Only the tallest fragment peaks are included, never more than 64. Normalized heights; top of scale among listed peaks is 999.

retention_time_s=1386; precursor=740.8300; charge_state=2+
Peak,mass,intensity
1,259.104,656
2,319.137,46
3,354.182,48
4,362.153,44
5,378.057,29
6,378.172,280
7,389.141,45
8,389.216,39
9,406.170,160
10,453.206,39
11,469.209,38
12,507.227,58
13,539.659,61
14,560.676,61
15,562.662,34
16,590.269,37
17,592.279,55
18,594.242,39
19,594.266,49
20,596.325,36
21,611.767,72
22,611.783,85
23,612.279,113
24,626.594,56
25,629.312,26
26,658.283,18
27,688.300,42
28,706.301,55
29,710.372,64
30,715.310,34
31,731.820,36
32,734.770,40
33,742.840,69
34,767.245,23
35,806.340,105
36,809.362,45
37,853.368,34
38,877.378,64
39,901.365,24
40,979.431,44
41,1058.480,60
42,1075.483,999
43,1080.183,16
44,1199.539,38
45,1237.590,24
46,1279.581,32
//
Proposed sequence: SNGFPTATDPC(cam)SAR (confidence 80%)
Identified fragments:
y5+ 590.269
y7+ 806.340
y8+ 877.378
y10+ 1075.483
y11++ 611.783
y12+ 1279.581
b3+ 259.104
b4+ 406.170
y13-H2O++ 688.300
b4-NH3+ 389.141
b7-NH3+ 658.283
precursor-H2O++ 731.820
internal NGF 319.137
y11++ iso1 612.279

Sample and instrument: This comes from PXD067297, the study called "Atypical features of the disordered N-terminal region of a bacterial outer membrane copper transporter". The sample comes from Caulobacter vibrioides NA1000. The proteins had been digested by trypsin. What were the spectra measured on? timsTOF Pro.